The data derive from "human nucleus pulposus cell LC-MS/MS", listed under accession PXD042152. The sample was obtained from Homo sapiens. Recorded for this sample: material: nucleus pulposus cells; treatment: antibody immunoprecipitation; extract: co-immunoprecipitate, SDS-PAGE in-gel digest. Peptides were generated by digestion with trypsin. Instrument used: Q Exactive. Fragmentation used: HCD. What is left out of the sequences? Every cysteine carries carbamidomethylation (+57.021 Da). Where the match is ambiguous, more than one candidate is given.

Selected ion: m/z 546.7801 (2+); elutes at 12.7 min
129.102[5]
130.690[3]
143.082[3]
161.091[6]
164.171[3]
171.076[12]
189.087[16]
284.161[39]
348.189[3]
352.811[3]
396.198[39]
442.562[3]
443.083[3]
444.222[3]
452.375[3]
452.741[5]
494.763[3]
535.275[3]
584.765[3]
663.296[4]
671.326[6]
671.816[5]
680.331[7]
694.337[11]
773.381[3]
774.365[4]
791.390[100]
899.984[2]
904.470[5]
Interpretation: STLPGSTTSNK (probable, 90%)
Modified residues: none
Chemical formula: C44H77N13O19
Monoisotopic mass: 1091.5459 Da
Share of listed intensity explained: 82%
Cleavages seen: 4 of 10
Taxon: Homo sapiens
Labelled peaks:
m/z 348.189: y3
m/z 694.337: y7
m/z 791.390: y8
m/z 396.198: y8²⁺
m/z 904.470: y9
m/z 452.741: y9²⁺
m/z 189.087: b2
m/z 129.102: y1-H2O
m/z 773.381: y8-H2O
m/z 774.365: y8-NH3
m/z 171.076: b2-H2O
m/z 284.161: b3-H2O
m/z 161.091: a2